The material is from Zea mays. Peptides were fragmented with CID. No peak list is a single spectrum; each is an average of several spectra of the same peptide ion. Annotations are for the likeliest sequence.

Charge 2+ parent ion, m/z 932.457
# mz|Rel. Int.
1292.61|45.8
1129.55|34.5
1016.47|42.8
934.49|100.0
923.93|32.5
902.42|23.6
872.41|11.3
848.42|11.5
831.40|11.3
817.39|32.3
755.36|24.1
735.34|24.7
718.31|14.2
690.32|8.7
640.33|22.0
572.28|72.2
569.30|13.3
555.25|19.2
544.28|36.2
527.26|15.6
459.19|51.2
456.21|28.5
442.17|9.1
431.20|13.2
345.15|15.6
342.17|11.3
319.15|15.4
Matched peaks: 319.15 y3 | 342.17 internal NNI | 345.15 b3 | 431.20 a4 | 442.17 b4-17 | 456.21 y4 | 459.19 b4 | 544.28 a5 | 555.25 b5-17 | 569.30 y5 | 572.28 b5 | 640.33 y6 | 718.31 b6-17 | 735.34 b6 | 755.36 y7 | 817.39 y14^2 | 831.40 b7-17 | 848.42 b7 | 902.42 y8 | 923.93 precursor-17^2 | 1016.47 y9 | 1129.55 y10 | 1292.61 y11
Best hit: MVNNIYLNFDALHGDK
Assignment confidence: firm, 99%
Runners-up: none
Chemical formula: C83H126N22O25S
Theoretical neutral mass: 1862.8985 Da
Matched intensity: 82%